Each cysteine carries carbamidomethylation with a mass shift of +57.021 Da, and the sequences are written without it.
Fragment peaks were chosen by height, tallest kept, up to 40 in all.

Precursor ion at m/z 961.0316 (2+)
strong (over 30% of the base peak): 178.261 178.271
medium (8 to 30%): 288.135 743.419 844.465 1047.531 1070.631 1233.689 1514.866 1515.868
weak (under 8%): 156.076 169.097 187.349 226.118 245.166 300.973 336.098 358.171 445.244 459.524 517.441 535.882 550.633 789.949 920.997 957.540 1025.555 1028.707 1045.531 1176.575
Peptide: FSATPALYILTPFNPIR
Conf.: 90%
Modifications: none | Formula: C93H141N21O23 | Calculated mass: 1920.0509 Da | Explained intensity: 32% | Measured neutral mass: 1920.049 Da | Residues whose order the peaks leave open: F1-T4, P5-L7, P12-R17
Annotated peaks: 1070.631 -> y9; 1515.868 -> y13 iso1; 1514.866 -> y13; 1233.689 -> y10; 743.419 -> y6; 288.135 -> b3-H2O; 844.465 -> y7; 957.540 -> y8; 445.244 -> internal PALY

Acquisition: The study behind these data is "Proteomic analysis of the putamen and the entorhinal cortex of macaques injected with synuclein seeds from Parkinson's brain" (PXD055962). Conditions of this sample: organism: Papio (baboon). The digesting enzyme was trypsin. The mass spectrometer used was Orbitrap Fusion Lumos, with HCD as the fragmentation method.